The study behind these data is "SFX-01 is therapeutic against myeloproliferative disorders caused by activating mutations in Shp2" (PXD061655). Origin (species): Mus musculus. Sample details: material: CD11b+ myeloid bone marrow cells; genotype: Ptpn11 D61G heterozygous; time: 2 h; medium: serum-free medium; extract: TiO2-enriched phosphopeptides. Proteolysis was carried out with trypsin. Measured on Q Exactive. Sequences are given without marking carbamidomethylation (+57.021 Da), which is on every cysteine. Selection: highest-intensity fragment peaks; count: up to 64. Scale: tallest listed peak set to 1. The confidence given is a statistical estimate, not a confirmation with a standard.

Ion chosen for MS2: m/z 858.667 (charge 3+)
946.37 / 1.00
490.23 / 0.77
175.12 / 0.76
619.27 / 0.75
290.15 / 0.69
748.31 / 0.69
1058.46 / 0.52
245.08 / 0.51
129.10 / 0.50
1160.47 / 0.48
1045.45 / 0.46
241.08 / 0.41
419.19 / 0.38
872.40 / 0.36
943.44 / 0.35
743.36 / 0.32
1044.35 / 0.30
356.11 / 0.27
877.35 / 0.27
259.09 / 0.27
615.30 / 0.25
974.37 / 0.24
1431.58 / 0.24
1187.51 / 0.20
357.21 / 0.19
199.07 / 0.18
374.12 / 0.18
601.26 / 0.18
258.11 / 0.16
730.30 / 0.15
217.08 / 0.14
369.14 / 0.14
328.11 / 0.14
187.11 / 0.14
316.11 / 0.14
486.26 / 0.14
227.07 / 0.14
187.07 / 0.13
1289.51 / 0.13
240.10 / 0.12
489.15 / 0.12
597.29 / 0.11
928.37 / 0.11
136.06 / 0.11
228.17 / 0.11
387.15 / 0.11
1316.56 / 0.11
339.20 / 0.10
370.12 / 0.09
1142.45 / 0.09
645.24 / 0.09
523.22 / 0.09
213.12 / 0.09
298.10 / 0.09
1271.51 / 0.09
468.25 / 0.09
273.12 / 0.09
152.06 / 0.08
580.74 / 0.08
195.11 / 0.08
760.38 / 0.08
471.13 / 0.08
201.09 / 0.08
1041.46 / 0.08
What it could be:
1) KVEEEQEADEEDVS[Phospho]EEEAEDR	firm
Molecular formula: C98H153N26O53P
Theoretical neutral mass: 2572.9814 Da
Source protein: Thioredoxin-related transmembrane protein 1 (Tmx1, Q8VBT0)
Protein positions: 232-252
Measured neutral mass: 2572.979 Da
Assignments: 175.12 (y1), 187.07 (int AD), 201.09 (int EA), 217.08 (int DE-CO), 227.07 (int DE-H2O), 228.17 (b2), 240.10 (int EQ-H2O), 241.08 (int EE-H2O), 245.08 (int DE), 258.11 (int EQ), 259.09 (int EE), 273.12 (y2-NH3), 290.15 (y2), 298.10 (int EAD-H2O), 316.11 (int EAD), 339.20 (b3-H2O), 356.11 (int DEE-H2O), 357.21 (b3), 369.14 (int EEQ-H2O), 374.12 (int DEE), 387.15 (int EEQ), 419.19 (y3), 468.25 (b4-H2O), 486.26 (b4), 489.15 (int DEED), 490.23 (y4), 523.22 (y9-H3PO4 2+), 580.74 (y10-H3PO4 2+), 597.29 (b5-H2O), 601.26 (y5-H2O), 615.30 (b5), 619.27 (y5), 730.30 (y6-H2O), 743.36 (b6), 748.31 (y6), 872.40 (b7), 877.35 (y7), 943.44 (b8), 946.37 (y8-H3PO4), 1044.35 (y8), 1045.45 (y9-H3PO4), 1058.46 (b9), 1160.47 (y10-H3PO4), 1187.51 (b10), 1289.51 (y11-H3PO4), 1316.56 (b11), 1431.58 (b12)